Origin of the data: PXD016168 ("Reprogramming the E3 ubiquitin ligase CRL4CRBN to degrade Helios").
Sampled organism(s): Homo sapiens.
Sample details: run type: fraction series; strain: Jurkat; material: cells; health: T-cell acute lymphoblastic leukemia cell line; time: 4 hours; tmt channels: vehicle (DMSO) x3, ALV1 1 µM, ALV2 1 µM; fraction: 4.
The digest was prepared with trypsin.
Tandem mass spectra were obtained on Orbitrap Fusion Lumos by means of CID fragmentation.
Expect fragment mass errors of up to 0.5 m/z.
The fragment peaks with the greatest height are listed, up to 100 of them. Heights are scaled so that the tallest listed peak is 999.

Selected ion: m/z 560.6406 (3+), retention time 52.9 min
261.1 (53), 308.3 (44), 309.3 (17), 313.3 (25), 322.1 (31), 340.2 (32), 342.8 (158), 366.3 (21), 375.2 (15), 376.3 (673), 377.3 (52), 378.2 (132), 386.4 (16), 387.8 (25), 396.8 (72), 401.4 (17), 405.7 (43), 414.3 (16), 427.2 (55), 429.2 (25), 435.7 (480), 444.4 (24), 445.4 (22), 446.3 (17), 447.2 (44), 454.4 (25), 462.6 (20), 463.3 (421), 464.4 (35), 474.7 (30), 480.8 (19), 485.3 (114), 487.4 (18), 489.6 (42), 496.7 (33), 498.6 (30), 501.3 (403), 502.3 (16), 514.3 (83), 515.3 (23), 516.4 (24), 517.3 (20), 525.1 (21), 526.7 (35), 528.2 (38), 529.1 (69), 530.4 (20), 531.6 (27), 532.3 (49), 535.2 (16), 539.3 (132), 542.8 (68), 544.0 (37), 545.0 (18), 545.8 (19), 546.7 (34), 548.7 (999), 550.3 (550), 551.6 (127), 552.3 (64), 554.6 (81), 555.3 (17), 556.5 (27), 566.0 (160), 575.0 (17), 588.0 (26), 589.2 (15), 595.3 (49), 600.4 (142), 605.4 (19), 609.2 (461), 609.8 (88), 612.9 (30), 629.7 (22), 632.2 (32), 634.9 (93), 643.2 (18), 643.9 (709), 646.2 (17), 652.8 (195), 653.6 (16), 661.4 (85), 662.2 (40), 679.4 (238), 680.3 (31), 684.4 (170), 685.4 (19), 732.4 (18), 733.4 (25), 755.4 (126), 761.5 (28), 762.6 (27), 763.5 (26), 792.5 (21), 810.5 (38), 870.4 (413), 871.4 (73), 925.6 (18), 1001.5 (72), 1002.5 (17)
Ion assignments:
- y1 +K(tmt), 376.3
- y2 +S, 463.3
- y3 +S, 550.3
- y4 +E, 679.4
- y5 +M, 810.5
- b3 +(tmt)-LAA, 485.3
- b4 +A, 556.5
- b5 +Q, 684.4
- b5++, 342.8
- b6 +A, 755.4
- b6++, 378.2
- b7 +D, 870.4
- b7++, 435.7
- b8 +M, 1001.5
- b8++, 501.3
- b9++ +E, 566.0
- b10++ +S, 609.2
- b11++ +S, 652.8
- y3-H2O, 532.3
- y4-H2O, 661.4
- b10-H2O++, 600.4
- b11-H2O++, 643.9
- y1 iso1, 377.3
- y2 iso1, 464.4
- y4 iso1, 680.3
- b5 iso1, 685.4
- b7 iso1, 871.4
- b8 iso1, 1002.5
Ranked matches:
1. (tmt)-LAAAQADMESSK(tmt): almost certain
Bond coverage: 9 of 11
Protein match: Guanylate kinase (GUK1, Q16774)
Residues: 149-160
Neutral mass: 1678.900 Da